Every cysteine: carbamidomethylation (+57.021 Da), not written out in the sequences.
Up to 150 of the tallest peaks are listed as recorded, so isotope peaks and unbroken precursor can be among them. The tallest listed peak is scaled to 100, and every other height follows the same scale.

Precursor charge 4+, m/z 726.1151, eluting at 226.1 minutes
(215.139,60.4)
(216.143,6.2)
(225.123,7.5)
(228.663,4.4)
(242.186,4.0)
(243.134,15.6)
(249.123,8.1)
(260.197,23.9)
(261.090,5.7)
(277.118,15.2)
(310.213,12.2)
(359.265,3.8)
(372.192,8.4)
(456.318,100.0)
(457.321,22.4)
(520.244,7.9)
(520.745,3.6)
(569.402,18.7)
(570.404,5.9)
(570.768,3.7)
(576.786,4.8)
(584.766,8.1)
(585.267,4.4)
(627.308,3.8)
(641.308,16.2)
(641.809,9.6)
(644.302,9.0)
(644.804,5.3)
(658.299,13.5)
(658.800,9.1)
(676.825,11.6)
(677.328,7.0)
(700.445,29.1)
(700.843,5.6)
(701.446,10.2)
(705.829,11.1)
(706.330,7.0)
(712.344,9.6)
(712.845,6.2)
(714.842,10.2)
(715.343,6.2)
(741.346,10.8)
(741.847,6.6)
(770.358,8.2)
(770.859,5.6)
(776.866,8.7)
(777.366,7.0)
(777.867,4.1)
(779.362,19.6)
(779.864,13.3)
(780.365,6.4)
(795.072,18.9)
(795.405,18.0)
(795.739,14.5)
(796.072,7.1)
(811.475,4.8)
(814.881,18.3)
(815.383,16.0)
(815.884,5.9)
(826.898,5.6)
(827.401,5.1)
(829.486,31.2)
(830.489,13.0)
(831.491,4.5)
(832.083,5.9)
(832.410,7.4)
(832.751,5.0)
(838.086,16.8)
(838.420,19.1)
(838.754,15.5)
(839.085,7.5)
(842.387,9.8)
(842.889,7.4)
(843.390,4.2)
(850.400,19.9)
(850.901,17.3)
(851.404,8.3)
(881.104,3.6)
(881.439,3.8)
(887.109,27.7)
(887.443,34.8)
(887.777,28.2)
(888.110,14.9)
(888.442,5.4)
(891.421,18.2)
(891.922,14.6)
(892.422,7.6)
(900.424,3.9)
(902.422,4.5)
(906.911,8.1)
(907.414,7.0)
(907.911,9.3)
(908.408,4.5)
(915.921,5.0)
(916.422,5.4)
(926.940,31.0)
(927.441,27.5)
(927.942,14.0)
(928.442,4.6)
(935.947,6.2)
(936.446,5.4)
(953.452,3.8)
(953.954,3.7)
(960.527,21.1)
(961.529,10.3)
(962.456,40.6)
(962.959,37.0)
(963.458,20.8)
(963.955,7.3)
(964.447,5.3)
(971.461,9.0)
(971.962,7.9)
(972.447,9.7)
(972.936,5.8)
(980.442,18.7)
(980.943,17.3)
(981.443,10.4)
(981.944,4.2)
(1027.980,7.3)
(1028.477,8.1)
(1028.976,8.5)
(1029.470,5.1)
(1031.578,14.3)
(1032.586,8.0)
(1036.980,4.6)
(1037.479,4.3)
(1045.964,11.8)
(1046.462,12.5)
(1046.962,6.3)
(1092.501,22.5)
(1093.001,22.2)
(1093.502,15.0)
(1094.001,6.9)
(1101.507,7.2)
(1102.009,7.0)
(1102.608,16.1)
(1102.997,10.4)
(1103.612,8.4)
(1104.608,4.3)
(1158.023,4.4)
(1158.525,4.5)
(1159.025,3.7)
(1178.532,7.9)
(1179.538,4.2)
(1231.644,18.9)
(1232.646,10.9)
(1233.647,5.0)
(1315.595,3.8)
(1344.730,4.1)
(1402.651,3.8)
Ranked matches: {"ELFESDLDRISDHLEAAMEMIPVLK": 0.99}
Elemental formula: C127H205N31O42S2
Calculated mass: 2900.4300 Da
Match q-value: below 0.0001
Protein match: Dimethylglycine dehydrogenase, mitochondrial (Dmgdh, Q9DBT9)
Position in protein: 329-353
Protein's organism: Mus musculus
Stretches of unproven order: E1-L2, S5-H13, L24-K25
Matched peaks: a(2) 215.14, a(2) 13C 216.14, b(2)-18 225.12, y(4)(2+) 228.66, y(2)-18 242.19, b(2) 243.13, int(FE-28) 249.12, y(2) 260.20, int(ME) 261.09, int(FE) 277.12, int(IPV) 310.21, y(3) 359.27, b(3)-18 372.19, y(4) 456.32, y(4) 13C 457.32, y(5) 569.40, y(5) 13C 570.40, y(6) 700.45, y(6) 13C 701.45, b(13)-18(2+) 770.36, b(13)-18(2+) 13C 770.86, b(13)(2+) 779.36, b(13)(2+) 13C 779.86, b(13)(2+) 13C2 780.37, y(21)(3+) 795.07, y(21)(3+) 13C 795.41, y(21)(3+) 13C2 795.74, y(21)(3+) 13C3 796.07, y(7)-18 811.48, b(14)-18(2+) 826.90, b(14)-18(2+) 13C 827.40, y(7) 829.49, y(7) 13C 830.49, y(7) 13C2 831.49, y(22)(3+) 838.09, y(22)(3+) 13C 838.42, y(22)(3+) 13C2 838.75, y(22)(3+) 13C3 839.09, y(23)(3+) 887.11, y(23)(3+) 13C 887.44, y(23)(3+) 13C2 887.78, y(23)(3+) 13C3 888.11, b(15)-18(2+) 891.42, b(15)-18(2+) 13C 891.92, b(15)-18(2+) 13C2 892.42, b(15)(2+) 900.42, b(16)-18(2+) 926.94, b(16)-18(2+) 13C 927.44, b(16)-18(2+) 13C2 927.94, b(16)-18(2+) 13C3 928.44, b(16)(2+) 935.95, b(16)(2+) 13C 936.45, y(8) 960.53, y(8) 13C 961.53, b(17)-18(2+) 962.46, b(17)-18(2+) 13C 962.96, b(17)-18(2+) 13C2 963.46, b(17)-18(2+) 13C3 963.96, b(17)(2+) 971.46, b(17)(2+) 13C 971.96, b(18)-18(2+) 1027.98, b(18)-18(2+) 13C 1028.48, b(18)-18(2+) 13C2 1028.98, b(18)-18(2+) 13C3 1029.47, b(18)(2+) 1036.98, b(18)(2+) 13C 1037.48, b(19)-18(2+) 1092.50, b(19)-18(2+) 13C 1093.00, b(19)-18(2+) 13C2 1093.50, b(19)-18(2+) 13C3 1094.00, b(19)(2+) 1101.51, b(19)(2+) 13C 1102.01, y(10) 1102.61, y(10) 13C 1103.61, y(10) 13C2 1104.61, b(20)-18(2+) 1158.02, b(20)-18(2+) 13C 1158.53, b(20)-18(2+) 13C2 1159.03, y(11) 1231.64, y(11) 13C 1232.65, y(11) 13C2 1233.65, y(12) 1344.73, b(12)-18 1402.65

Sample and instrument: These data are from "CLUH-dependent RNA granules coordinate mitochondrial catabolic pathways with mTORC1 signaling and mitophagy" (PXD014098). The origin of the sample is Mus musculus. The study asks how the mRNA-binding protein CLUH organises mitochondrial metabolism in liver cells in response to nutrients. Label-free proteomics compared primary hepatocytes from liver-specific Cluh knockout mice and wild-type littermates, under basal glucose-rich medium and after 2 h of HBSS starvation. Conditions of this sample: material: primary hepatocytes; genotype: liver-specific Cluh knockout. Peptides were generated by digestion with trypsin. Spectra from Q Exactive, fragmentation method HCD.